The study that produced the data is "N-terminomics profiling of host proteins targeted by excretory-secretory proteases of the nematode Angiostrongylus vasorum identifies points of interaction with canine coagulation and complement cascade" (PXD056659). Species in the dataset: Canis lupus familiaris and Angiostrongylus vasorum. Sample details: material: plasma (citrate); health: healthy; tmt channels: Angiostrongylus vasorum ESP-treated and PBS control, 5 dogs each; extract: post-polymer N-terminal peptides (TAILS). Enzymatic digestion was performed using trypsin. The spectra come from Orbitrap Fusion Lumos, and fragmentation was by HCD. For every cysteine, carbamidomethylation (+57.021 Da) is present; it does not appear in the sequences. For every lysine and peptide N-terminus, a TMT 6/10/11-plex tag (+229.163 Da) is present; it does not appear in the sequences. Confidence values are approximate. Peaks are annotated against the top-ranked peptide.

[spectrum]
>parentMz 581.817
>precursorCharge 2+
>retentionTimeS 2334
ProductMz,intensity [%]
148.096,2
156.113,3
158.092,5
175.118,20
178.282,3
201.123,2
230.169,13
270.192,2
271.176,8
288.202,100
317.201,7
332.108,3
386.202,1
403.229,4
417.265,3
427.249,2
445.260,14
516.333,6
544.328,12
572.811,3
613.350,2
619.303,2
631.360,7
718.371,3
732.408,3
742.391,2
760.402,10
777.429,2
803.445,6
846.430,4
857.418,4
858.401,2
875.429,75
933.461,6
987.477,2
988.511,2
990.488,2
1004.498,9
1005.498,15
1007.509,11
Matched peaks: {"175.118": "y1 +R", "288.202": "y2 +L", "403.229": "y3 +D", "619.303": "y5 +SE", "718.371": "y6 +V", "846.430": "y7 +Q", "317.201": "b1 +S", "445.260": "b2 +Q", "544.328": "b3 +V", "631.360": "b4 +S", "760.402": "b5 +E", "875.429": "b6 +D", "988.511": "b7 +L", "158.092": "y1-NH3", "270.192": "y2-H2O", "271.176": "y2-NH3", "386.202": "y3-NH3", "427.249": "b2-H2O", "613.350": "b4-H2O", "742.391": "b5-H2O", "857.418": "b6-H2O", "858.401": "b6-NH3", "417.265": "a2", "516.333": "a3", "732.408": "a5", "572.811": "p-H2O^2", "332.108": "internal SED", "230.169": "whole tag"}
Interpretation: SQVSEDLR
Certainty: high
Chemical formula: C45[13C]4H84N13[15N]O18
Theoretical neutral mass: 1161.6193 Da
Explained intensity: 83%
Cleavages seen: 7 of 7
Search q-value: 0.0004
Protein match: Fibrinogen alpha chain (FGA, A0A8I3NBI4)